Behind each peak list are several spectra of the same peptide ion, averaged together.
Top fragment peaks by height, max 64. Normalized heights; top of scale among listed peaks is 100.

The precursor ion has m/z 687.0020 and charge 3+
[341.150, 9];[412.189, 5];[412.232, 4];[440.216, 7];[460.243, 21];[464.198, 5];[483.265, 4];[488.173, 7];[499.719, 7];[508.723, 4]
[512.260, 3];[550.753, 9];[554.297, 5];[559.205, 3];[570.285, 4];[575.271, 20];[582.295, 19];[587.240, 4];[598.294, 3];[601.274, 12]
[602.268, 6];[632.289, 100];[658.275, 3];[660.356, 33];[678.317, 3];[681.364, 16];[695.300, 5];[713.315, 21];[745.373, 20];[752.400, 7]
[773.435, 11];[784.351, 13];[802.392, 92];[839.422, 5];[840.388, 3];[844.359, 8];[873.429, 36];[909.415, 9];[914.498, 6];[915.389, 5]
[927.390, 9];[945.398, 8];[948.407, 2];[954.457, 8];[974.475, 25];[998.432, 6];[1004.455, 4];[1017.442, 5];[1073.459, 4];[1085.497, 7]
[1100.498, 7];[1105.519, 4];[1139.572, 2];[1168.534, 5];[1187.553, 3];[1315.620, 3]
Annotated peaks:
y4	460.243
y5	575.271
y6	632.289
y7	745.373
y8	802.392
y9	873.429
y10	974.475
y11	1105.519
y18++	909.415
b6	582.295
b7	681.364
b8	752.400
b9	839.422
b10	954.457
b11	1085.497
y12-NH3++	602.268
b12-H2O	1168.534
a6	554.297
internal PGW	341.150
internal APGW	412.189
internal PGWV	440.216
internal PGWVAS	598.294
Leading candidate: AVAPGWVASDMTAGLGDGVER
Match probability: 99%
Alternatives: none in contention
PTMs: none
Matched intensity: 65%
Bonds covered: 13 of 20
Order not fixed by the main ion series: A1-A3, P4-W6, G18-R21

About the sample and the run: The sample was sourced from Zea mays. Fragmented using CID.